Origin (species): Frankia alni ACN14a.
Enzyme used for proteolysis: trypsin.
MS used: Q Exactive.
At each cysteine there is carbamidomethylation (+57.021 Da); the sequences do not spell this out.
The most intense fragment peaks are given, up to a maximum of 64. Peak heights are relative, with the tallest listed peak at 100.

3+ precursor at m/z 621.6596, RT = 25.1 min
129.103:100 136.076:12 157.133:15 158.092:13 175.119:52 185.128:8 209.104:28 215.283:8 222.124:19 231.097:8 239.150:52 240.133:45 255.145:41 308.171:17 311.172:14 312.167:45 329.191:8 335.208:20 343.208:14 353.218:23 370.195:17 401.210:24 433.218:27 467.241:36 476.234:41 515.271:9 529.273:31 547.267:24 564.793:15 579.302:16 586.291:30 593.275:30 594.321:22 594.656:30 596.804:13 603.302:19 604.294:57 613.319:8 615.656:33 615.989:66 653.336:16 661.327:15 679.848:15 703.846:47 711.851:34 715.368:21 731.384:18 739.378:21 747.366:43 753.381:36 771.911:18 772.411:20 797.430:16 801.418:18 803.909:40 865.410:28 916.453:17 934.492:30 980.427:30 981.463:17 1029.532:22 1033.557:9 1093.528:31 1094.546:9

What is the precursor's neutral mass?
It is 1861.957 Da, since (m/z − 1.00728) × 3 gives that value.

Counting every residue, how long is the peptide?
Number of residues: 17.

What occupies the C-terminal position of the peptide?
Arginine (R).

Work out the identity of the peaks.
y1-NH3: 158.092
y1: 175.119
b2-H2O: 239.150
b2-NH3: 240.133
y3-CH4SO: 329.191
b3-NH3: 353.218
y8²⁺: 433.218
y10-CH4SO²⁺: 515.271
y5-CH4SO: 529.273
y10²⁺: 547.267
y5: 593.275
y11²⁺: 596.804
precursor-H2O³⁺: 615.656
precursor-NH3³⁺: 615.989
y12²⁺: 661.327
y13-CH4SO²⁺: 679.848
y13²⁺: 711.851
y14-CH4SO²⁺: 715.368
y14²⁺: 747.366
y15-CH4SO²⁺: 771.911
y15-CH4SO²⁺ isotope: 772.411
y8-CH4SO: 801.418
y15²⁺: 803.909
y8: 865.410
y9-CH4SO: 916.453
y9: 980.427
y10-CH4SO: 1029.532
y10: 1093.528

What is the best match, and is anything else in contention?
QKLATEVLDGSKAEM(+15.99)AR
Probability correct: 99%
Could also be: nothing close